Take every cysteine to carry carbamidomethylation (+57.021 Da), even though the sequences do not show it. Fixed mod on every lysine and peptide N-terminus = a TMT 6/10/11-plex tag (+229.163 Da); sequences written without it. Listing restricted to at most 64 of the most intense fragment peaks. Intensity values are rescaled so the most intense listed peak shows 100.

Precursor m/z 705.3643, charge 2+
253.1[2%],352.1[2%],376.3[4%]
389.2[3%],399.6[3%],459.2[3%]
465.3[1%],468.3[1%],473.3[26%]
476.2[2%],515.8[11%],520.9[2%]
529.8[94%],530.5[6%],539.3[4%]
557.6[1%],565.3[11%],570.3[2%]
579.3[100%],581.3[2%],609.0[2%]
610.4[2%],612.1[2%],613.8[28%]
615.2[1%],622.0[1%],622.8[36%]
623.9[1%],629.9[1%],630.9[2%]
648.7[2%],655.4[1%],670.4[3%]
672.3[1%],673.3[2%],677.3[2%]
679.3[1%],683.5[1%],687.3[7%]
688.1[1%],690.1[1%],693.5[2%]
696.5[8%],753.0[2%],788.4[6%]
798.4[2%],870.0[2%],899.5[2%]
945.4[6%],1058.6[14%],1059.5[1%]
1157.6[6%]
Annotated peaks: [(670.4, "b4"), (798.4, "b5"), (945.4, "b6"), (473.3, "b6²⁺"), (1058.6, "b7"), (529.8, "b7²⁺"), (1157.6, "b8"), (579.3, "b8²⁺"), (622.8, "b9²⁺"), (613.8, "b9-H2O²⁺"), (696.5, "precursor-H2O²⁺"), (1059.5, "b7 M+1")]
Best candidate: THSDQFLVSF (99%)
Modified residues: only the fixed ones
Elemental formula: C62[13C]4H97N14[15N]O19
Share of listed intensity explained: 75%
Measured neutral mass: 1408.714 Da
Specificity: one end was not made by the enzyme
Stretches of unproven order: T1-D4

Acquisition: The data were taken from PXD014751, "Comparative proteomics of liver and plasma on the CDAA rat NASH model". Organism of origin: Rattus norvegicus. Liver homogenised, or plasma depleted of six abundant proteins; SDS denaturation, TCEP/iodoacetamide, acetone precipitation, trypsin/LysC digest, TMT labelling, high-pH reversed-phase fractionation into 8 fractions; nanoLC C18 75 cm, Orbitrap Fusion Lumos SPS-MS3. The sample: strain: Han Wistar (RjHan:WI); time: 12 weeks on diet; diet: CDAA and CSAA animals mixed in one TMT plex. The peptides result from digestion with trypsin. MS/MS on Orbitrap Fusion Lumos, fragmentation by CID. Low-resolution MS/MS; allow 0.5 m/z on fragment masses.